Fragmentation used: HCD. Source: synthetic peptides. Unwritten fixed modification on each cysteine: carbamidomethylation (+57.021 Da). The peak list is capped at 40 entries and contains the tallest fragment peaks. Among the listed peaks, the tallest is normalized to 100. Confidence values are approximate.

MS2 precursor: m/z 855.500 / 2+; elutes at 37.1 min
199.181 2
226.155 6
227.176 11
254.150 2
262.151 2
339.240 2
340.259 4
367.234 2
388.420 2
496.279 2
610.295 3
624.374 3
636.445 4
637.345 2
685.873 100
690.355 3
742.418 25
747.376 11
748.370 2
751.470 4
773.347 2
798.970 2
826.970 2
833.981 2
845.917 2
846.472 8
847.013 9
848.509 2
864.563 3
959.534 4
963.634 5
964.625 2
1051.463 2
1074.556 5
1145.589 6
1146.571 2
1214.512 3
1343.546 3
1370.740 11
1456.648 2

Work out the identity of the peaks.
262.151 y2+
690.355 y7+
747.376 y8+
959.534 y10+
1074.556 y11+
1145.589 y12+
637.345 y13++
1370.740 y14+
685.873 y14++
742.418 y15++
798.970 y16++
227.176 b2+
340.259 b3+
636.445 b6+
751.470 b7+
864.563 b8+
963.634 b9+
199.181 a2+
226.155 int(PK)
339.240 int(LPK)
624.374 int(PKADLV)

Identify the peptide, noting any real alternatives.
  LLLPKADLVGSNAGVSR (confidence 99%)

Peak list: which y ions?
y2, y7, y8, y10, y11, y12, y13, y14, y15 and y16.

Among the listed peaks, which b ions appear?
b2, b3, b6, b7, b8 and b9.

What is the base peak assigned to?
You are looking at y14++ at m/z 685.873, which corresponds to the last 14 residues (PKADLVGSNAGVSR), charge 2+.